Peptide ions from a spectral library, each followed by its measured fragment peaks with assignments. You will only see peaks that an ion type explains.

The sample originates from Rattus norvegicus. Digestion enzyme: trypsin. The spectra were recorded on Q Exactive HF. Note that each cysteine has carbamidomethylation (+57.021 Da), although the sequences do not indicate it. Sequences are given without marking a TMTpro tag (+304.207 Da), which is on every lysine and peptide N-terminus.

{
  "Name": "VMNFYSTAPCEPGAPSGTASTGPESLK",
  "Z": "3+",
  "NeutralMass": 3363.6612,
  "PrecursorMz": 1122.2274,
  "mz": [120.081, 136.076, 155.081, 167.081, 185.092, 226.119, 230.096, 242.113, 258.091, 290.081, 305.215, 343.161, 376.288, 387.133, 404.283, 414.198, 451.320, 458.170, 535.323, 541.208, 564.404, 612.245, 649.367, 651.436, 780.481, 796.435, 877.532, 931.503, 934.553, 959.498, 1028.520, 1035.601, 1046.530, 1119.583, 1129.567, 1147.578, 1190.622, 1193.671, 1200.604, 1218.615, 1294.720, 1351.740, 1438.769, 1475.699, 1517.817, 1535.823, 1576.738, 1588.849, 1604.731, 1606.860, 1663.883, 1742.927, 1760.936, 1829.851, 2147.066],
  "intensity": [10, 22, 8, 4, 3, 10, 7, 4, 19, 3, 7, 4, 6, 35, 22, 5, 43, 3, 11, 9, 16, 18, 30, 24, 3, 69, 42, 8, 53, 52, 13, 24, 28, 5, 38, 38, 10, 17, 57, 80, 7, 9, 6, 4, 19, 100, 4, 3, 13, 7, 3, 10, 67, 4, 12],
  "assignment": ["F immonium", "Y immonium", "internal PG", "internal PS-H2O", "internal PS", "internal PGA", "internal PC-CO", "internal PSG", "internal PC", "internal CE", "whole tag", "internal PSGT", "a1", "internal PCE", "b1", "internal PSGTA", "y1", "internal APCE", "b2", "internal PCEPG", "y2", "internal PCEPGA", "b3", "y3", "y4", "b4", "y5", "a5", "y6", "b5", "b6-H2O", "y7", "b6", "a7", "b7-H2O", "b7", "a8", "y9", "b8-H2O", "b8", "y10", "y11", "y12", "b10", "y13-H2O", "y13", "a11", "y14-H2O", "b11", "y14", "y15", "y16-H2O", "y16", "b14", "y19"]
}
Estimated confidence: high